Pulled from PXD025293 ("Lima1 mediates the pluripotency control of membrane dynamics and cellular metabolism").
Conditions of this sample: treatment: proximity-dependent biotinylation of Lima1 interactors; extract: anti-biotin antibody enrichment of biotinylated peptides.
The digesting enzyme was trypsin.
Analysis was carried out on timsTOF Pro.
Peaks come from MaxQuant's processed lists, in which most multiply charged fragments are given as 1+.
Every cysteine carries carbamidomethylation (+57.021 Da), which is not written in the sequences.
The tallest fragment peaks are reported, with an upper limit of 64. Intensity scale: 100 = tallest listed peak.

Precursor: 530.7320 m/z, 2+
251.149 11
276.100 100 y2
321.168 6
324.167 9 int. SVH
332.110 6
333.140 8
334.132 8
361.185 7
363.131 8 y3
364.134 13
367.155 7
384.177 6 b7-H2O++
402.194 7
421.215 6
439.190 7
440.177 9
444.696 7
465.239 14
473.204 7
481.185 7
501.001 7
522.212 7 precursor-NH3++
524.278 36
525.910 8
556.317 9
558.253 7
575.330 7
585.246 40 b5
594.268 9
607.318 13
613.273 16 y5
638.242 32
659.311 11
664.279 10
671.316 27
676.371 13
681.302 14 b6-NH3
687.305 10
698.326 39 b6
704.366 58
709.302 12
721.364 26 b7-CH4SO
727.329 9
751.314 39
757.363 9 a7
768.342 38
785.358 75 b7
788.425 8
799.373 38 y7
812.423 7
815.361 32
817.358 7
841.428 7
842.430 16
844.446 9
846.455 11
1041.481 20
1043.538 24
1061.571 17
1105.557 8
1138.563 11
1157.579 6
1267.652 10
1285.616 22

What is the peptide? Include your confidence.
* NM[Oxidation]SVHLSPC, near certain

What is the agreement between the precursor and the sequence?
The error is +1.6 ppm relative to the theoretical m/z of 530.7312.

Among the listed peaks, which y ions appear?
y2, y3, y5 and y7.

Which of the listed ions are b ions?
b5, b6 and b7.

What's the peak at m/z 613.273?
Peak m/z 613.273 -> y5: the last 5 residues (HLSPC), charge 1+.